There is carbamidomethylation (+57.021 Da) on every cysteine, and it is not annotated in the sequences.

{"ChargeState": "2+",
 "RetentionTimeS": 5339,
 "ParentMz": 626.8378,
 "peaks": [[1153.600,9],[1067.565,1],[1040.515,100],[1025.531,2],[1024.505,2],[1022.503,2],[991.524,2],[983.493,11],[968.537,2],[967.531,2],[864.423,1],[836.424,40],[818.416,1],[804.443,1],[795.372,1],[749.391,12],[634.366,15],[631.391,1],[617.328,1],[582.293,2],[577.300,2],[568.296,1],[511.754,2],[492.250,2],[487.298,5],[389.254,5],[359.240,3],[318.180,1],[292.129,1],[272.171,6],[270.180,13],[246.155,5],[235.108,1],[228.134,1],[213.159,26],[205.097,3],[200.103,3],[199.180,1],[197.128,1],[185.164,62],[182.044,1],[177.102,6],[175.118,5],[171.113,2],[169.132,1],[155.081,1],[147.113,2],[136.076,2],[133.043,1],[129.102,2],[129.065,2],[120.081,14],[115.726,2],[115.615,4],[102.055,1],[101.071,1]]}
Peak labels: {"175.12": "y1", "246.16": "y2", "359.24": "y3", "487.30": "y4", "634.37": "y5", "749.39": "y6", "836.42": "y7", "983.49": "y8", "492.25": "y8++", "1040.52": "y9", "1153.60": "y10", "577.30": "y10++", "213.16": "b2", "270.18": "b3", "818.42": "y7-H2O", "1022.50": "y9-H2O", "511.75": "y9-H2O++", "568.30": "y10-H2O++", "185.16": "a2", "171.11": "internal LG", "177.10": "internal GF-CO", "205.10": "internal GF", "235.11": "internal FS", "292.13": "internal GFS", "318.18": "internal LGF", "101.07": "imm(Q)", "120.08": "imm(F)"}
Call: VLGFSDFQIAR
Chance of being right: 0.99
Modifications: none | Molecular formula: C58H89N15O16 | Mass error: -0.1 ppm | Intensity explained: 86%

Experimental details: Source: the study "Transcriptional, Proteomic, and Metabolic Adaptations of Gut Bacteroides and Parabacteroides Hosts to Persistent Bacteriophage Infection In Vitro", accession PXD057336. Proteolysis: trypsin. The instrument was Orbitrap Exploris 480, and the fragmentation method was HCD.